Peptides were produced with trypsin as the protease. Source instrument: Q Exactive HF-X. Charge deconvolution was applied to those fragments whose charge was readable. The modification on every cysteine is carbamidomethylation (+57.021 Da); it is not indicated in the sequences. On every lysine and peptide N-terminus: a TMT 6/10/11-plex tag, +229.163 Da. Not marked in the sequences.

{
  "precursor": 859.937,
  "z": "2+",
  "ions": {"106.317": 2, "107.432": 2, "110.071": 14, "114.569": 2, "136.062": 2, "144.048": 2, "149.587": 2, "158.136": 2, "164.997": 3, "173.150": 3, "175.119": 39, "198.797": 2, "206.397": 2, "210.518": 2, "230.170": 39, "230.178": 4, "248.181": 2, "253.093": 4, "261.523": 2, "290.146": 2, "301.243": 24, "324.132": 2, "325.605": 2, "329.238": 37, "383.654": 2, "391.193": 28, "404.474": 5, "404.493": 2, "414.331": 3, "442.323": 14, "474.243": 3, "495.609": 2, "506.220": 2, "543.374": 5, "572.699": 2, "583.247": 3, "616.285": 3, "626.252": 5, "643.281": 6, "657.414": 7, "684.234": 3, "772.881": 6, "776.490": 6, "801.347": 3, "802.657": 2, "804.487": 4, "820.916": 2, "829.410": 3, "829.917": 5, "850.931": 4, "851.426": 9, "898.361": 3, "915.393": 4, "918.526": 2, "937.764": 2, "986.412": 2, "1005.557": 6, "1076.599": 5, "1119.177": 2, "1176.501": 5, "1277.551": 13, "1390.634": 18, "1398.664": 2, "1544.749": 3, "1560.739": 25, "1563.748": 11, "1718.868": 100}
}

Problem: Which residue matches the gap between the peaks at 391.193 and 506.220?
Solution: Measured gap 115.027 versus residue mass 115.027: a match to aspartate (D).

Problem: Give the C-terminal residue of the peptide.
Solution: Residue: arginine (R).

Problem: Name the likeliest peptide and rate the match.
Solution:
1. VITNFNSAHDTDR: firm, 99%

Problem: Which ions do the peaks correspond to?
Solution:
| m/z | ion |
|---|---|
| 175.119 | y1+ |
| 290.146 | y2+ |
| 391.193 | y3+ |
| 506.220 | y4+ |
| 643.281 | y5+ |
| 801.347 | y7+ |
| 915.393 | y8+ |
| 1176.501 | y10+ |
| 1277.551 | y11+ |
| 1390.634 | y12+ |
| 329.238 | b1+ |
| 442.323 | b2+ |
| 543.374 | b3+ |
| 657.414 | b4+ |
| 804.487 | b5+ |
| 918.526 | b6+ |
| 1005.557 | b7+ |
| 1076.599 | b8+ |
| 1544.749 | b12+ |
| 772.881 | b12++ |
| 626.252 | y5-NH3+ |
| 898.361 | y8-NH3+ |
| 301.243 | a1+ |
| 414.331 | a2+ |
| 776.490 | a5+ |
| 850.931 | parent-H2O++ |
| 851.426 | parent-NH3++ |
| 1718.868 | parent+ |
| 253.093 | int(HD) |
| 324.132 | int(AHD) |
| 110.071 | imm H |
| 230.170 | cleaved tag |

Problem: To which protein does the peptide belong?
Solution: Protein-glutamine gamma-glutamyltransferase E (TGM3, Q08188), residues 293 to 305.

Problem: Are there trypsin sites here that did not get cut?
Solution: Zero missed sites.